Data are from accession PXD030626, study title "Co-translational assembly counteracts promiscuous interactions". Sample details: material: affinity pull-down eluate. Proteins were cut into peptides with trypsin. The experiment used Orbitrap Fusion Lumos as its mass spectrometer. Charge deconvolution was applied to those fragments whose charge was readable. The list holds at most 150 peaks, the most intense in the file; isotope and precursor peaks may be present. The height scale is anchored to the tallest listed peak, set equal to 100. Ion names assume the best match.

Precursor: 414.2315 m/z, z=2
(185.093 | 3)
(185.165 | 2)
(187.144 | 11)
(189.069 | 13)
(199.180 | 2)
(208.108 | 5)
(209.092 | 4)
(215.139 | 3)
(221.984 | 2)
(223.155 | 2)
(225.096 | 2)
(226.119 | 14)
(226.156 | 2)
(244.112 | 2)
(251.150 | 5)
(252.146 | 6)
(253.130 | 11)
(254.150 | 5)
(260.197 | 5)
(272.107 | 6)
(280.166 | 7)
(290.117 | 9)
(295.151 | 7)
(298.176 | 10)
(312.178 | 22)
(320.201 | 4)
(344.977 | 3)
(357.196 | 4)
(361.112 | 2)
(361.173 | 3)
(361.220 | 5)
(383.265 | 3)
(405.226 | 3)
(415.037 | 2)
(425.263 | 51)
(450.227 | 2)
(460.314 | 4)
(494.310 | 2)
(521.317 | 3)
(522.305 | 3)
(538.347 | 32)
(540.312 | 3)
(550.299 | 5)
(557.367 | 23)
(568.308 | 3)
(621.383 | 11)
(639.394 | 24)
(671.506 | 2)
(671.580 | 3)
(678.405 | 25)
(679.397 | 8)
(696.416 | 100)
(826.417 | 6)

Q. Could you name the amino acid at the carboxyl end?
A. R, arginine.

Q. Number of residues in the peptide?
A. Residue count: 7.

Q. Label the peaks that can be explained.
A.
312.18	y_2 +HR
425.26	y_3 +L
538.35	y_4 +L
639.39	y_5 +T
320.20	y_5 2+
696.42	y_6 +G
189.07	b_2 +MG
290.12	b_3 +T
295.15	y_2-NH3
521.32	y_4-NH3
621.38	y_5-H2O
678.41	y_6-H2O
272.11	b_3-H2O
405.23	precursor-H2O 2+
187.14	internal-TL-CO
215.14	internal-TL
223.16	internal-LH-CO
251.15	internal-LH
679.40	y_6-H2O isotope

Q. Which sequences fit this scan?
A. MGTLLHR (confidence 0.99)

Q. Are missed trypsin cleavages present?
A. No missed sites.